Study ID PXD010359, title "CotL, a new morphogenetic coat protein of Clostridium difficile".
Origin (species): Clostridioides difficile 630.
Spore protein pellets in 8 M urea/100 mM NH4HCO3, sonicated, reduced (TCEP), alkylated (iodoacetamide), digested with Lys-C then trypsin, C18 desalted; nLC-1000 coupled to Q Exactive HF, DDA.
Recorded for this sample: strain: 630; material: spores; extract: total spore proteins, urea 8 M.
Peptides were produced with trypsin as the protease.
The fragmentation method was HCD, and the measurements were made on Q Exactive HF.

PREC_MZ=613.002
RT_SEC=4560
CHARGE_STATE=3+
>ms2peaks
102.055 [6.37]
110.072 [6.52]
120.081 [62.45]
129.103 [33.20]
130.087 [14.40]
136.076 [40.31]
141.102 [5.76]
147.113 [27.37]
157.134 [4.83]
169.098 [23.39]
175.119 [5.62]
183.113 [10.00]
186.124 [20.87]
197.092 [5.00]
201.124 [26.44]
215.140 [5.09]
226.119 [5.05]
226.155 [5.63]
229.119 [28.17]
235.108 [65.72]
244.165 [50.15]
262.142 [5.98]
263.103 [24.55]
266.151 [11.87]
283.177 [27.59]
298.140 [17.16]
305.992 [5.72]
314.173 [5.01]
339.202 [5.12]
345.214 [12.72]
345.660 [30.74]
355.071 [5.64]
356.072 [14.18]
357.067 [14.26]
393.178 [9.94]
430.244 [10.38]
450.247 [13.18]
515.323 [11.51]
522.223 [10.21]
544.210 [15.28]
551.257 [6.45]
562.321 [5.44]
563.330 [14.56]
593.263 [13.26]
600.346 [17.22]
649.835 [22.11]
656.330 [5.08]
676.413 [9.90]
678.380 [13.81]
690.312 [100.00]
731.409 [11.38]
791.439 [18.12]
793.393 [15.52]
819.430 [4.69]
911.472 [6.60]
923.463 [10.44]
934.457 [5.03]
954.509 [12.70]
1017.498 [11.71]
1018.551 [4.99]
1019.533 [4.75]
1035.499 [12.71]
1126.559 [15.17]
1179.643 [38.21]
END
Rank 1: IDFPK(cam)PQIYYAVTPK
Posterior probability: 70%
Runners-up: none of these (confidence 30%)
Peak assignments: {"120.081": "immonium F", "129.103": "y1-18", "130.087": "y1-17", "136.076": "immonium Y", "147.113": "y1", "201.124": "a2", "226.155": "y2-18", "229.119": "b2", "244.165": "y2", "339.202": "internal PQI", "345.214": "y3", "430.244": "internal FPK(cam)", "515.323": "y5", "678.380": "y6", "731.409": "y12^2+", "1179.643": "y10"}